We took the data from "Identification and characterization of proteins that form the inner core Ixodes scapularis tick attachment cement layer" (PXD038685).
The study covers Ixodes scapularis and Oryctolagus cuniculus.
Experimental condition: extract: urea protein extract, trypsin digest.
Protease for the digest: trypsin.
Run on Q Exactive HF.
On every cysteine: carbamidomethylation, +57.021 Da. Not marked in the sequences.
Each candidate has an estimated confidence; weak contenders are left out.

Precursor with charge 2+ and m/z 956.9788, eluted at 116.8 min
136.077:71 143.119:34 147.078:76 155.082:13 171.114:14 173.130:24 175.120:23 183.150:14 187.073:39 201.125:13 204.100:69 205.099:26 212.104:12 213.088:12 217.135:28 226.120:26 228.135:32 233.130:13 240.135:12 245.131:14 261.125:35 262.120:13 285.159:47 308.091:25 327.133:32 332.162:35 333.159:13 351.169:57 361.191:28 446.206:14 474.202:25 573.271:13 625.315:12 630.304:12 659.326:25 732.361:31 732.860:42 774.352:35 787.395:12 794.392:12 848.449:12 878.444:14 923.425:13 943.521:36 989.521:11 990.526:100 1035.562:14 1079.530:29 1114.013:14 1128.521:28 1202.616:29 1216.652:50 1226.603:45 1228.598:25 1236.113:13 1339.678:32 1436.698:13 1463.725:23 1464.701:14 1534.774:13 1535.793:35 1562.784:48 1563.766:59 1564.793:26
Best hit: SGPFGQLFRPDNFVFGQ (80%) or SGPFGQIFRPDNFVFGQ (15%)
Leucine and isoleucine cannot be told apart here.
Matched peaks under the best match: 147.08 (y1); 204.10 (y2); 351.17 (y3); 923.43 (y8); 1079.53 (y9); 1226.60 (y10); 1339.68 (y11); 446.21 (b5); 990.53 (b9); 1202.62 (b11); 1463.73 (b13); 732.36 (b13^2); 1562.78 (b14); 187.07 (y2-NH3); 333.16 (y3-H2O); 327.13 (internal PDN); 361.19 (internal NFV); 474.20 (internal PDNF); 573.27 (internal PDNFV); 732.86 (b13^2 M+1)